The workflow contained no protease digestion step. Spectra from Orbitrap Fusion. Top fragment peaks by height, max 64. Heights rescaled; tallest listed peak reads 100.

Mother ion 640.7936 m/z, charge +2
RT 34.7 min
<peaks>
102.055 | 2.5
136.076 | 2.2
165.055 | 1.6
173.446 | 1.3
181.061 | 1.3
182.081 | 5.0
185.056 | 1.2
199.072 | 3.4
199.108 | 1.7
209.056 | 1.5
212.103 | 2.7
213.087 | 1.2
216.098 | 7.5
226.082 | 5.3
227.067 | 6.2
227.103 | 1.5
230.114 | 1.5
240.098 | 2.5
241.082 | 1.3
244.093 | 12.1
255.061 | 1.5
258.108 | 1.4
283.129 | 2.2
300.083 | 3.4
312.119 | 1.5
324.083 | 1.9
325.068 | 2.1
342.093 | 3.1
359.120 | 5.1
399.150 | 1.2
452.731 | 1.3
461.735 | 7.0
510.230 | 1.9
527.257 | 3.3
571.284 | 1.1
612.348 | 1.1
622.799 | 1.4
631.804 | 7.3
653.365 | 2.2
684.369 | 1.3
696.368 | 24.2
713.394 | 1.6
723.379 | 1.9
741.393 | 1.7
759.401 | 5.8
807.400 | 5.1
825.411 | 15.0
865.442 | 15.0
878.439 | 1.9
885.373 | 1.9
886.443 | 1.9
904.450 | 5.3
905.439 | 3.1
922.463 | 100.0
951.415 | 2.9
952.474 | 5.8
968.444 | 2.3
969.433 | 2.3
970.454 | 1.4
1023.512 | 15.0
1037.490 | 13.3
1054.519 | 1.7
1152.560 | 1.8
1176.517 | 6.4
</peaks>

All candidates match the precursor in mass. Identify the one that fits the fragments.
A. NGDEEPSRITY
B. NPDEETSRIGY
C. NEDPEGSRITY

Candidate C. The counts of b and y ions that match are 4 for A, 4 for B and 10 for C.

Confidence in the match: 0.99
Assigned peaks:
y8: 922.463
y6: 696.368
y7: 825.411
y9: 1037.490
b2: 244.093
a2: 216.098
y8++: 461.735
b2-NH3: 227.067
y8-H2O: 904.450
b2-H2O: 226.082
y7-H2O: 807.400
b3: 359.120
y1: 182.081
PEGSR internal: 527.257
y8-NH3: 905.439
b3-NH3: 342.093
Imm-E: 102.055
Imm-Y: 136.076
y2: 283.129
b8: 885.373
PE-CO internal: 199.108
PE internal: 227.103
y8-H2O++: 452.731
DP internal: 213.087
DPEG internal: 399.150